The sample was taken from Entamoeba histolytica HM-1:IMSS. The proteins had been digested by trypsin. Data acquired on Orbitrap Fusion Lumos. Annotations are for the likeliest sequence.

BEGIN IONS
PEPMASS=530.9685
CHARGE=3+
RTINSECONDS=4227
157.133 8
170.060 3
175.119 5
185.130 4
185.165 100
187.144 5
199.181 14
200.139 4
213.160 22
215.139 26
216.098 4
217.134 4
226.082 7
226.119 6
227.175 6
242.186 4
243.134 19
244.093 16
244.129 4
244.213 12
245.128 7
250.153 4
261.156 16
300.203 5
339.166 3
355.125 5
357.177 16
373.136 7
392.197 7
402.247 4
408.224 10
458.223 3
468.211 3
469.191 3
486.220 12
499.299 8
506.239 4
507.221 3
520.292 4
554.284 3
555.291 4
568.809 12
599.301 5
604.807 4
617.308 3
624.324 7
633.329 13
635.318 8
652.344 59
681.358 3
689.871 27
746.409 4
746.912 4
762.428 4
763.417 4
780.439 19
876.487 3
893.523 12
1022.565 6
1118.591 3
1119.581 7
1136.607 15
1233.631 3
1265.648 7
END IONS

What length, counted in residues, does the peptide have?
A total of 13 residues.

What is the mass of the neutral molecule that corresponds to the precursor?
Applying (m/z − 1.00728) × 3 yields 1589.884 Da.

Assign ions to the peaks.
y2 261.156, y3 408.224, y4 555.291, y5 652.344, y6 780.439, y7 893.523, y8 1022.565, y9 1136.607, y9²⁺ 568.809, y10 1265.648, y10²⁺ 633.329, y11²⁺ 689.871, y12²⁺ 746.409, b2 213.160, y2-NH3 244.129, y5-NH3 635.318, y6-NH3 763.417, y9-H2O 1118.591, y9-NH3 1119.581, y10-H2O²⁺ 624.324, a2 185.165, IL-CO internal 199.181, LE-CO internal 215.139, EN-CO internal 216.098, PF-CO internal 217.134, EN-H2O internal 226.082, IL internal 227.175, LK internal 242.186, LE internal 243.134, EN internal 244.093, PF internal 245.128, LEN-H2O internal 339.166, ENE-H2O internal 355.125, LEN internal 357.177, ENE internal 373.136, PFF internal 392.197, LENE internal 486.220, PFFN internal 506.239, KPFF internal 520.292, y12²⁺ iso1 746.912

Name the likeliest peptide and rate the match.
1. VILENELKPFFNK (prob. 99%)

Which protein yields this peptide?
GTPase-activator protein for Ras family GTPase (EHI_017630, C4M3G8), residues 107 to 119.

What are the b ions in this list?
b2.